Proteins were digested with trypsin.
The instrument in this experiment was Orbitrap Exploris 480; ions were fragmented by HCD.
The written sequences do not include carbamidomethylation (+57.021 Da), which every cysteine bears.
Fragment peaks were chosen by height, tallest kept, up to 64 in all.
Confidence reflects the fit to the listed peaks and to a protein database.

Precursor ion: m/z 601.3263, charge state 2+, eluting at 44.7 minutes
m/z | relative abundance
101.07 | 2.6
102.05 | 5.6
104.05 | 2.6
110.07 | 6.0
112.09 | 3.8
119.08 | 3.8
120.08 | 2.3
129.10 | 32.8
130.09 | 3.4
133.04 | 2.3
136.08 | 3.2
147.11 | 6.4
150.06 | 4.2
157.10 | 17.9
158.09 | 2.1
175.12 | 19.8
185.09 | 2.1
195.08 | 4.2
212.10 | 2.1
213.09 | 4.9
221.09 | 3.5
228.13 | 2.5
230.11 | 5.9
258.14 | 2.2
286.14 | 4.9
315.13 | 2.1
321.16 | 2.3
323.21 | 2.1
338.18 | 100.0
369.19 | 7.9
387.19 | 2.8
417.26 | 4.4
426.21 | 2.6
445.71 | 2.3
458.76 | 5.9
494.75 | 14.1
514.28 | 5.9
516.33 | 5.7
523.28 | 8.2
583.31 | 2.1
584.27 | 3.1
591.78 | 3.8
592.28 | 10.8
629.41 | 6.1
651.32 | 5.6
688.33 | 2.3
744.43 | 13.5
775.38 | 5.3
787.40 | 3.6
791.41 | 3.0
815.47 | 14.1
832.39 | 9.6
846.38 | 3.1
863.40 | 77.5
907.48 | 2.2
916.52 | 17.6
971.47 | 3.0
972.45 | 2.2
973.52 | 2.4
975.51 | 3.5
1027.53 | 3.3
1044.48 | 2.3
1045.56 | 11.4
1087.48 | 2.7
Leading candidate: GVETADLVNKR, 0.90
Modified residues: none
Molecular formula: C50H88N16O18
Explained intensity: 34%
Precursor neutral mass: 1200.638 Da
Order not fixed by the main ion series: G1-V2, N9-K10
Ion assignments:
- a2, 129.10
- y1, 175.12
- b2, 157.10
- y8, 916.52
- y7, 815.47
- y6, 744.43
- y9, 1045.56
- y9 2+, 523.28
- y5, 629.41
- y8 2+, 458.76
- y4, 516.33
- E immonium, 102.05
- b3, 286.14
- y3, 417.26
- R-NH3 immonium, 112.09
- b4, 387.19
- a3, 258.14
- y1-NH3, 158.09